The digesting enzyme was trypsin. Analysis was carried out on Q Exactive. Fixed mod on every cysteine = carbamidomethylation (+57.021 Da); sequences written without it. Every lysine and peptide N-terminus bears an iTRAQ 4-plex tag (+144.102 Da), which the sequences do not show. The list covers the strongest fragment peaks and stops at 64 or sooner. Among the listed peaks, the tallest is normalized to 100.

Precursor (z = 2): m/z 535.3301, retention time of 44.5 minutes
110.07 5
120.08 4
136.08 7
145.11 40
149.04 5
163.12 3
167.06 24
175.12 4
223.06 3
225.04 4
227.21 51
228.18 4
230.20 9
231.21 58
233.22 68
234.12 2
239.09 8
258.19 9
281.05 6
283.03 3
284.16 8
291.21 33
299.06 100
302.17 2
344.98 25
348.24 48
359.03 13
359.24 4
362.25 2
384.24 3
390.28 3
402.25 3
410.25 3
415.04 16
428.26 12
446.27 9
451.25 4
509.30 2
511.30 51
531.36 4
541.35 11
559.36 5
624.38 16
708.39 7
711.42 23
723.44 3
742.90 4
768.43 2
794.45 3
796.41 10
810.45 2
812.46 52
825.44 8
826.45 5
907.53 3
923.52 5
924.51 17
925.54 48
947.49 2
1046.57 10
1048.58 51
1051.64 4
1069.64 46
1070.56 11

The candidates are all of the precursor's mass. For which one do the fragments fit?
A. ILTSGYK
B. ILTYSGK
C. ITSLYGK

C - ITSLYGK. Series b and y, matched ions: 5 for A, 4 for B and 10 for C.

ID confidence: 0.99
Marked peaks:
| m/z | ion |
|---|---|
| 291.21 | y1 |
| 348.24 | y2 |
| 511.30 | y3 |
| 624.38 | y4 |
| 711.42 | y5 |
| 812.46 | y6 |
| 258.19 | b1 |
| 359.24 | b2 |
| 446.27 | b3 |
| 559.36 | b4 |
| 794.45 | y6-H2O |
| 428.26 | b3-H2O |
| 541.35 | b4-H2O |
| 230.20 | a1 |
| 531.36 | a4 |
| 284.16 | internal-TSL-H2O |
| 302.17 | internal-TSL |
| 136.08 | imm(Y) |
| 145.11 | intact tag |